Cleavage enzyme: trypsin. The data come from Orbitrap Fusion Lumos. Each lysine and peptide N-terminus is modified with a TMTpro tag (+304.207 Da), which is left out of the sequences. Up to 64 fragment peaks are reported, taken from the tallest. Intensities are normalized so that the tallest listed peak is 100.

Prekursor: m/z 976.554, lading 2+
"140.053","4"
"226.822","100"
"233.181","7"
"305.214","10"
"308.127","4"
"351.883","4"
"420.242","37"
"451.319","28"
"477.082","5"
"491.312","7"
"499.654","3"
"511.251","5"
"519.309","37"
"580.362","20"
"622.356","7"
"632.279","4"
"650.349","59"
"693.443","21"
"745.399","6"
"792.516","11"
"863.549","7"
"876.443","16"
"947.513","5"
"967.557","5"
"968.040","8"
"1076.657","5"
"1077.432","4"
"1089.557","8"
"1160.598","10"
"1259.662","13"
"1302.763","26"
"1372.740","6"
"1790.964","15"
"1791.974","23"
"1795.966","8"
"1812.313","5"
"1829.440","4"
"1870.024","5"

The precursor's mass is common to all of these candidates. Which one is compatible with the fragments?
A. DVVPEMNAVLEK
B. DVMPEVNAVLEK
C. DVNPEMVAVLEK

B. Matching b and y ions: 11 for A, 15 for B and 11 for C.

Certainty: firm
Peaks accounted for:
650.349	b3
519.309	b2
420.242	b1
451.319	y1
1302.763	y9
693.443	y3
580.362	y2
876.443	b5
1259.662	b9
792.516	y4
305.214	cleaved tag
1160.598	b8
1089.557	b7
968.040	p-NH3²⁺
622.356	a3
491.312	a2
863.549	y5
1372.740	b10
1076.657	y7
967.557	p-H2O²⁺
511.251	int PEVNA